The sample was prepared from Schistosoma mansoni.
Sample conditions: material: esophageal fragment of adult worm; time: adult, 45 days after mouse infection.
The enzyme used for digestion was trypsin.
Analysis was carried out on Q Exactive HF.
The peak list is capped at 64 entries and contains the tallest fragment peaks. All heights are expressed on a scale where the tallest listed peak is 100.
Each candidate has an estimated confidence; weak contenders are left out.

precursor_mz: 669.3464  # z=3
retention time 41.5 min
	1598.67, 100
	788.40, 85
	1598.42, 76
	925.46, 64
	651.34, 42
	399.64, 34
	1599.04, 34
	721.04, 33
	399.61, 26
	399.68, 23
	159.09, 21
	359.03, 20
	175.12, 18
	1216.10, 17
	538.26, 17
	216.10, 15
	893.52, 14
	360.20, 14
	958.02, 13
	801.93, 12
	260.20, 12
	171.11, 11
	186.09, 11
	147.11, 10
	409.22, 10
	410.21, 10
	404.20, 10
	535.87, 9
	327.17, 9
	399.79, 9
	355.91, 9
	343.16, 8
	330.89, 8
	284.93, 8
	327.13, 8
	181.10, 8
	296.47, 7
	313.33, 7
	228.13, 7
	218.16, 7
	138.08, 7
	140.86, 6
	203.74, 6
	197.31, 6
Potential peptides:
* LGQSQPTQLQHHLEAYR [90%]
Modified residues: none | Formula: C87H136N28O27 | Order taken from the database: L1-G2, Q3-Q10, A15-Y16
Fragment matches: 175.12 y1 | 409.22 y3 | 538.26 y4 | 651.34 y5 | 788.40 y6 | 925.46 y7 | 171.11 b2 | 327.17 internal QPT